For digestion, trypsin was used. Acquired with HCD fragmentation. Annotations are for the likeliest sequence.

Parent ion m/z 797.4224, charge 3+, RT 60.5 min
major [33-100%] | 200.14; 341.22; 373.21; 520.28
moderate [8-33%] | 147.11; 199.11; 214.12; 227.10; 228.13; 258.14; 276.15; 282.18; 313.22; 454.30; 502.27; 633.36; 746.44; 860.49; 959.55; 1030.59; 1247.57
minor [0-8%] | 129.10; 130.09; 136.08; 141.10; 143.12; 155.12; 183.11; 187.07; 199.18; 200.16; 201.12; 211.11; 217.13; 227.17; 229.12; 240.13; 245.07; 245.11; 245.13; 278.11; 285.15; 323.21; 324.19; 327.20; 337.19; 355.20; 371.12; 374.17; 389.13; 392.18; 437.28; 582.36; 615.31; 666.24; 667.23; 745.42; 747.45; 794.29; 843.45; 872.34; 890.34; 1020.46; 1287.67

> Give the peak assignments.
147.11 (y1); 276.15 (y2); 373.21 (y3); 520.28 (y4); 633.36 (y5); 746.44 (y6); 860.49 (y7); 959.55 (y8); 1030.59 (y9); 228.13 (b2); 341.22 (b3); 454.30 (b4); 582.36 (b5); 745.42 (b6); 129.10 (y1-H2O); 130.09 (y1-NH3); 258.14 (y2-H2O); 355.20 (y3-H2O); 502.27 (y4-H2O); 211.11 (b2-NH3); 323.21 (b3-H2O); 324.19 (b3-NH3); 437.28 (b4-NH3); 200.14 (a2); 313.22 (a3); 187.07 (int(GE)); 199.11 (int(PE-CO)); 199.18 (int(LL-CO)); 201.12 (int(DL-CO)); 214.12 (int(VN)); 227.10 (int(PE)); 227.17 (int(LL)); 229.12 (int(DL)); 245.07 (int(ED)); 278.11 (int(YN)); 285.15 (int(AVN)); 327.20 (int(VNI)); 374.17 (int(FPE)); 389.13 (int(SGED)); 136.08 (immonium Y)

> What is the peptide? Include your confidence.
1. NLLLQYNSGEDLAVNIIFPEK 99%

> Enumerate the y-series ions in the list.
y1, y2, y3, y4, y5, y6, y7, y8 and y9.

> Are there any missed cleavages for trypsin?
Zero missed sites.

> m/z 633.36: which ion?
m/z 633.36 represents y5, namely the last 5 residues (IFPEK), charge 1+.

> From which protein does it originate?
Protein delta homolog 1 (DLK1, P80370), residues 348 to 368.